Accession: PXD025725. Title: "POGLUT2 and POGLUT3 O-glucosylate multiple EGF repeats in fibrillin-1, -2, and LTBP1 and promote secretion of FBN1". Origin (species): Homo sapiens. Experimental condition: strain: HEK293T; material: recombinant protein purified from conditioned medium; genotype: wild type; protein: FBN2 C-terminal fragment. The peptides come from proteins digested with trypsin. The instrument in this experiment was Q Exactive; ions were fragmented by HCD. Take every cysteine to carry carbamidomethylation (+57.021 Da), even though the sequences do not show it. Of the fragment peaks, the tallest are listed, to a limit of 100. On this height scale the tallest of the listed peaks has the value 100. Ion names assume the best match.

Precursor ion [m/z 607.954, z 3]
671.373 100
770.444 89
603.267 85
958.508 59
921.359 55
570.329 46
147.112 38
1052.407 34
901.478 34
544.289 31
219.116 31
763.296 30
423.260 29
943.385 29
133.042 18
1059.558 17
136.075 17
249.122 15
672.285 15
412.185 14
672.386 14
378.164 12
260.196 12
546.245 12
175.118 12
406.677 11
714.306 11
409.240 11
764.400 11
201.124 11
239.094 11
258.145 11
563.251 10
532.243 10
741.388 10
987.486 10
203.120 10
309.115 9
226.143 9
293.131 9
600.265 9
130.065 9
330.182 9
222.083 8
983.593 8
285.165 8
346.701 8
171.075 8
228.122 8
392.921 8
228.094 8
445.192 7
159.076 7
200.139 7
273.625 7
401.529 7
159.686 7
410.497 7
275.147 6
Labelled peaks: imm. C(cam) 133.04; imm. Y 136.08; y1+ 147.11; internal TG 159.08; internal VT 201.12; internal TF 249.12; y2+ 260.20; b4++ 273.63; b2+ 285.17; b5-H2O++ 293.13; internal TFY 412.19; y3+ 423.26; b3+ 445.19; b4+ 546.25; y4+ 570.33; b5+ 603.27; y5+ 671.37; b6+ 763.30; y6+ 770.44; y7+ 901.48; b8+ 921.36; y8+ 958.51; b9+ 1052.41; y9+ 1059.56
Best candidate: RQCTGCTGMVTFYIK
ID confidence: confident, 99%
Modified residues: only the fixed ones
Matched intensity: 66%
Bond coverage: 13 of 14
Taxon: Homo sapiens
Precursor neutral mass: 1820.840 Da